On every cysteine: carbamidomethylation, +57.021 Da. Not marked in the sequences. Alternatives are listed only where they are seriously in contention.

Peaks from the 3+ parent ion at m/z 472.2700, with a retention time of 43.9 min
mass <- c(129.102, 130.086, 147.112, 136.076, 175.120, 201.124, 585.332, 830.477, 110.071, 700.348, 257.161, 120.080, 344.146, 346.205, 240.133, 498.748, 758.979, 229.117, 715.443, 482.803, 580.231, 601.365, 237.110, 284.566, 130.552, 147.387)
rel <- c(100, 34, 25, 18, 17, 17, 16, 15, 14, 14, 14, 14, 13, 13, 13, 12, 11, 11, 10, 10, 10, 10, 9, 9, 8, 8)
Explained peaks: 129.102 y1-H2O+; 130.086 y1-NH3+; 147.112 y1+; 585.332 b5+; 830.477 y7+; 700.348 b6+; 257.161 y2-H2O+; 344.146 int(EVD); 346.205 y3+; 240.133 b2-H2O+; 715.443 y6+
First choice: KEVDLDLQKAQK, probability 0.90
Mods: none | Molecular formula: C61H107N17O21 | Calculated monoisotopic mass: 1413.7827 Da | Intensity explained: 60% | Protein match: pyruvate dehydrogenase (acetyl-transferring) (LtaPh_1813400, A0A640KF87) | Position in protein: 335-346 | Protein's organism: Leishmania tarentolae | Precursor neutral mass: 1413.788 Da

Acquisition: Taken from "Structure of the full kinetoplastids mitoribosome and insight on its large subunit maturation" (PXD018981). The study's record names Leishmania tarentolae and Trypanosoma cruzi cruzi. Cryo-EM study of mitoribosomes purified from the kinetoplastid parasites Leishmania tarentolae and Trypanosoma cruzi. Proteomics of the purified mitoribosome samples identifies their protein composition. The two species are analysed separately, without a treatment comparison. Digested with trypsin. Data were collected on Q Exactive.